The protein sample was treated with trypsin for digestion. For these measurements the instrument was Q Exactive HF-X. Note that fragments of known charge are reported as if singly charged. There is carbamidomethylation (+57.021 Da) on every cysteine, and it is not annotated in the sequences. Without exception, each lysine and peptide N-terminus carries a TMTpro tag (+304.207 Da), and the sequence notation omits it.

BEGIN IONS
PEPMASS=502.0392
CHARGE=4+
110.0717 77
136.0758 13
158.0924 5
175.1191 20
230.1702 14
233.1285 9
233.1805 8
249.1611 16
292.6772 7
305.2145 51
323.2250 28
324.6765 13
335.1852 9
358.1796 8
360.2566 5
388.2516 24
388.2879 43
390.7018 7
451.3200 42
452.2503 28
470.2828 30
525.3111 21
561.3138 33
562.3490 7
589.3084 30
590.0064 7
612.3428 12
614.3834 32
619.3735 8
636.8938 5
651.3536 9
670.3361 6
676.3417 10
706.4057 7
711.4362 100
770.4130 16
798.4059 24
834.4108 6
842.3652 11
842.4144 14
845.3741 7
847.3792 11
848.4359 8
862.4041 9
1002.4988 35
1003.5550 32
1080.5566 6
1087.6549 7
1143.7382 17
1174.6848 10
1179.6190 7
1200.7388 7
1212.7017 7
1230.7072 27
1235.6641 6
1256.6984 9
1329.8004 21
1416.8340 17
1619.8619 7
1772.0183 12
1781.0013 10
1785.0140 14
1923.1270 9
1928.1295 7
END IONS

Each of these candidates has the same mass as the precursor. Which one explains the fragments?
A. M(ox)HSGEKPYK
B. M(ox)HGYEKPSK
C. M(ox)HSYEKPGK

The answer is A. Matches among the b and y ions: 11 for A, 4 for B and 6 for C.

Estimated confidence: confident, 99%
Fragment matches:
711.4362 y(3)
110.0717 immonium H
305.2145 tag ion
451.3200 y(1)
561.3138 a(2)
614.3834 y(2)
589.3084 b(2)
452.2503 b(1)
1230.7072 b(6)-CH4SO
798.4059 b(5)-CH4SO
525.3111 b(2)-CH4SO
1329.8004 y(6)
1416.8340 y(7)
1143.7382 y(4)
136.0758 immonium Y
612.3428 b(3)-CH4SO
676.3417 b(3)
862.4041 b(5)
358.1796 b(4)-H2O(2+)
619.3735 int. GEK
706.4057 int. SGEK
834.4108 a(5)
636.8938 y(5)(2+)